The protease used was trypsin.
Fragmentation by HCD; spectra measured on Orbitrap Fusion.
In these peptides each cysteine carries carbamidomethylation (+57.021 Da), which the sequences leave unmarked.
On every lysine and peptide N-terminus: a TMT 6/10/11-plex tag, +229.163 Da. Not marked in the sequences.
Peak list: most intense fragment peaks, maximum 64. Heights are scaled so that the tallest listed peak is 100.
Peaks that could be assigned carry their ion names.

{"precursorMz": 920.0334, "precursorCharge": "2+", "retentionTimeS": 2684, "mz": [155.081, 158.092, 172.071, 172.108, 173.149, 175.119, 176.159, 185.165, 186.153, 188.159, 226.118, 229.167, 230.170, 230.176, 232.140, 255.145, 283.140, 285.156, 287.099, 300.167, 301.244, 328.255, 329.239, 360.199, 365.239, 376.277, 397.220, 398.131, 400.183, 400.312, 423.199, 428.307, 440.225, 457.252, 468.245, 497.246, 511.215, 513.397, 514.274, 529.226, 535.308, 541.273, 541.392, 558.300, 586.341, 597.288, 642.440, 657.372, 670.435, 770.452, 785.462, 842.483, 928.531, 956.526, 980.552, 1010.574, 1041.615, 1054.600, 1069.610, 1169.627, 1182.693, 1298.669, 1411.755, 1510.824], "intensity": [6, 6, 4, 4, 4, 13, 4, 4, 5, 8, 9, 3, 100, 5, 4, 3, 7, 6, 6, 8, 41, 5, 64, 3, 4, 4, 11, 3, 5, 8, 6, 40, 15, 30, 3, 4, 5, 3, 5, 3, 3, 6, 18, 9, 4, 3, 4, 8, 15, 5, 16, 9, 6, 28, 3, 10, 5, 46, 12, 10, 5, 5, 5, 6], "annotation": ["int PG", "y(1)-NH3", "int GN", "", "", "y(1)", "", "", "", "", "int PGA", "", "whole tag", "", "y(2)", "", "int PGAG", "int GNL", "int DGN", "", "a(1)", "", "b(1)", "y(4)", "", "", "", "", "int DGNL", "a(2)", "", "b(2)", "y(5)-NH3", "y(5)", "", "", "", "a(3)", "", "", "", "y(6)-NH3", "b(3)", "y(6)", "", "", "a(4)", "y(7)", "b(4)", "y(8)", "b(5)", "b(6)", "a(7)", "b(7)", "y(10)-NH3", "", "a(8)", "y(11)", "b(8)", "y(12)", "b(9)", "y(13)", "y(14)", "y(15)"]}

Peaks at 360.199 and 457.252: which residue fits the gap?
The residue matching the gap of 97.053 is proline (P), residue mass 97.053.

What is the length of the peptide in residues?
Number of residues: 16.

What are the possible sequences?
VVLEDGNLLVTPGAGR (firm, 99%)

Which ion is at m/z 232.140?
The ion y(2) accounts for m/z 232.140: the last 2 residues (GR), charge 1+.

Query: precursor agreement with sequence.
Error +3.1 ppm vs. calculated m/z 920.0305.